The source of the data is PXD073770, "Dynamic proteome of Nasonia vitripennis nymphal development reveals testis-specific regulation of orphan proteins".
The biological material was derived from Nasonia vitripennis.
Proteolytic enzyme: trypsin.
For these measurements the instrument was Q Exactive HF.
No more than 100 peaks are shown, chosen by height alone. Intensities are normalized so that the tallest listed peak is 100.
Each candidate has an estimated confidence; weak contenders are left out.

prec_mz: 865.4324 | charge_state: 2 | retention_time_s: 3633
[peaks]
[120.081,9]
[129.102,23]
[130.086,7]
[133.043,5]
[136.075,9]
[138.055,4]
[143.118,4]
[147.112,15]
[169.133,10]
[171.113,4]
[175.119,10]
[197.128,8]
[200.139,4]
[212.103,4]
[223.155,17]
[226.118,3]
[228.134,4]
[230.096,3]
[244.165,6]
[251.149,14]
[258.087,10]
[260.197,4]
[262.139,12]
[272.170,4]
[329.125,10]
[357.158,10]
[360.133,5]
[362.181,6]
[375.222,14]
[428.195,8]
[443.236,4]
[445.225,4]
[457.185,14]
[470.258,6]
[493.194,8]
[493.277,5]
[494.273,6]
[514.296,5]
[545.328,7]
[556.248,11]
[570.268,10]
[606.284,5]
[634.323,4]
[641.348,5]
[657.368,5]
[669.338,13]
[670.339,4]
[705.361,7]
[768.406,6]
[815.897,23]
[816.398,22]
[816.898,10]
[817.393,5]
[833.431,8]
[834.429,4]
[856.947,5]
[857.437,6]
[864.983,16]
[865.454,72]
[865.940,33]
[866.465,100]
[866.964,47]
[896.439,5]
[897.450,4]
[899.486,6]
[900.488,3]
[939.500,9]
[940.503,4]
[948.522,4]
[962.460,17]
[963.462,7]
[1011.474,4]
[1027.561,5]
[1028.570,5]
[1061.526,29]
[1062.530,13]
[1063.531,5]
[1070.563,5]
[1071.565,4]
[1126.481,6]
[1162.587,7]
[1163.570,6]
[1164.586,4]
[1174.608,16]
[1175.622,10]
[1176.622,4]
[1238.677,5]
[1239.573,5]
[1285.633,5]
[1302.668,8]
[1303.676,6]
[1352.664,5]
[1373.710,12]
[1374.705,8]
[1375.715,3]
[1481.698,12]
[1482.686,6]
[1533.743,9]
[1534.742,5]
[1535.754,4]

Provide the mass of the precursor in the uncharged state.
It is 1728.850 Da, since (m/z − 1.00728) × 2 gives that value.

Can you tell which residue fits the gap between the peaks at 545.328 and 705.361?
Between the peaks lies a gap of 160.033, matching cysteine (C) with carbamidomethylation, for which the residue mass is 160.031.

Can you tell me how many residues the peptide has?
The peptide has 15 residues.

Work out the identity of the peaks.
y1-H2O: 129.102
y1-NH3: 130.086
immonium C(cam): 133.043
y1: 147.112
a2: 169.133
b2: 197.128
y2: 262.139
internal PC(cam)A: 329.125
b3: 357.158
internal C(cam)AQ: 360.133
y3: 375.222
b4: 428.195
internal PC(cam)AQ: 457.185
internal QIVE: 470.258
y5: 545.328
b5: 556.248
internal PC(cam)AQI: 570.268
b6: 669.338
b6+i: 670.339
y6: 705.361
b7: 768.406
y14²⁺: 815.897
y14²⁺+i: 816.398
y14²⁺+2i: 816.898
y14²⁺+3i: 817.393
y8: 962.460
y8+i: 963.462
y9: 1061.526
y9+i: 1062.530
y9+2i: 1063.531
y10: 1174.608
y11-NH3: 1285.633
y11: 1302.668
y11+i: 1303.676
y12: 1373.710
y12+i: 1374.705
y12+2i: 1375.715
y13: 1533.743
y13+i: 1534.742
y13+2i: 1535.754

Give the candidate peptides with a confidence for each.
VPC(cam)AQIVEQC(cam)GILDK
Est. probability: 0.99

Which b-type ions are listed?
b2, b3, b4, b5, b6 and b7.